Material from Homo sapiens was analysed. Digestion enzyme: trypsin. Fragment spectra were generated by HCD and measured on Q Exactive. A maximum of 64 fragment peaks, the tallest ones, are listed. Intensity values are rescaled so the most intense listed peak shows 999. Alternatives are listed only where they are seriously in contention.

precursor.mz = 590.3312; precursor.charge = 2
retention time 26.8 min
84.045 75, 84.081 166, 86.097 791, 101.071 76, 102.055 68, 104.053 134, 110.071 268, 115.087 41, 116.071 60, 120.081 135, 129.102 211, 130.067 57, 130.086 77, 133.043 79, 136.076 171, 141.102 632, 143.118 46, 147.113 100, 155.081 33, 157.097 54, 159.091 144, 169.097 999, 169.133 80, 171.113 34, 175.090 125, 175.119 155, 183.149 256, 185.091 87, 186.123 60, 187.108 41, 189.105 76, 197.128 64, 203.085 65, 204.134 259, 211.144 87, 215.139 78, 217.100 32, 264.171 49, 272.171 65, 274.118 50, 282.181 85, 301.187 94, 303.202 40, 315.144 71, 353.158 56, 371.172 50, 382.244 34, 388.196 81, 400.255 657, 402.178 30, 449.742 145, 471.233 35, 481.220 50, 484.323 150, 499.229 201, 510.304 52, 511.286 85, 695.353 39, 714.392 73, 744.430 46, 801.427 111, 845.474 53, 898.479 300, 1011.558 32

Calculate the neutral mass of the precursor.
1178.648 Da [(m/z − 1.00728) × 2].

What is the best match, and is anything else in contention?
APLPSWQPVGK (prob. 0.99)

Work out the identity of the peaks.
84.045 = imm. Q-NH3, 84.081 = imm. K-NH3, 86.097 = imm. L/I, 101.071 = imm. Q, 129.102 = y1-H2O, 130.086 = y1-NH3, 141.102 = a2, 147.113 = y1, 157.097 = internal VG, 159.091 = imm. W, 169.097 = b2, 169.133 = internal PV-CO, 183.149 = internal PL-CO, 185.091 = internal PS, 186.123 = y2-H2O, 187.108 = y2-NH3, 197.128 = internal PV, 204.134 = y2, 211.144 = internal PL, 264.171 = b3-H2O, 274.118 = internal SW, 282.181 = b3, 303.202 = y3, 315.144 = internal WQ, 353.158 = internal PSW-H2O, 371.172 = internal PSW, 382.244 = y4-H2O, 400.255 = y4, 402.178 = internal SWQ, 449.742 = y8²⁺, 499.229 = internal PSWQ, 511.286 = y5-NH3, 695.353 = internal PSWQPV, 714.392 = y6, 801.427 = y7, 898.479 = y8, 1011.558 = y9